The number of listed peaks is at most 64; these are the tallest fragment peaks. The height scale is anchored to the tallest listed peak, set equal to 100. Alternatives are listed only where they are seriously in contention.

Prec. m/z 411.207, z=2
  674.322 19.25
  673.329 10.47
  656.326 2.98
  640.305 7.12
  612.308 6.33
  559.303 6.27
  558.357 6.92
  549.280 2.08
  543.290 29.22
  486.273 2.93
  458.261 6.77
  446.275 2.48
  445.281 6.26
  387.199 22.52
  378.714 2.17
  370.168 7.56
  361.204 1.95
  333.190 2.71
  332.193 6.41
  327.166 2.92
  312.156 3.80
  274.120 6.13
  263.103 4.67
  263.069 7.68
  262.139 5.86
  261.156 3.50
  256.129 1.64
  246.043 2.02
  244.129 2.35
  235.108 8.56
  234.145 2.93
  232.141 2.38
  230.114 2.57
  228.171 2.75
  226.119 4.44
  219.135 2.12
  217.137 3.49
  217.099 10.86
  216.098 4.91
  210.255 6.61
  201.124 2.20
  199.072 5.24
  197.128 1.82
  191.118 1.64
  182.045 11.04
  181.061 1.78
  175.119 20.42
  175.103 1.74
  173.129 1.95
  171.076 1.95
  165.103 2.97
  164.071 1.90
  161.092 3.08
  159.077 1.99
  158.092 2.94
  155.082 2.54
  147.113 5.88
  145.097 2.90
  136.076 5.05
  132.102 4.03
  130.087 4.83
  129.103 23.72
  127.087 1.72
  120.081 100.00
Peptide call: FDTPVDK
Est. probability: 99%
Mods: none; Elemental formula: C37H56N8O13; Calculated monoisotopic mass: 820.3967 Da; Protein: Transcription initiation factor IIB (GTF2B, Q00403); Residues: 306-312; Protein's organism: Homo sapiens; Residues whose order the peaks leave open: none
Peak annotations: {"147.113": "y1", "262.139": "y2", "361.204": "y3", "458.261": "y4", "559.303": "y5", "674.322": "y6", "263.103": "b2", "129.103": "y1-H2O", "130.087": "y1-NH3", "244.129": "y2-H2O", "656.326": "y6-H2O", "235.108": "a2", "312.156": "int(PVD)", "120.081": "F immonium"}

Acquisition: The sample was obtained from Homo sapiens. The sample was digested using trypsin. Mass spectrometer LTQ Orbitrap, fragmentation HCD.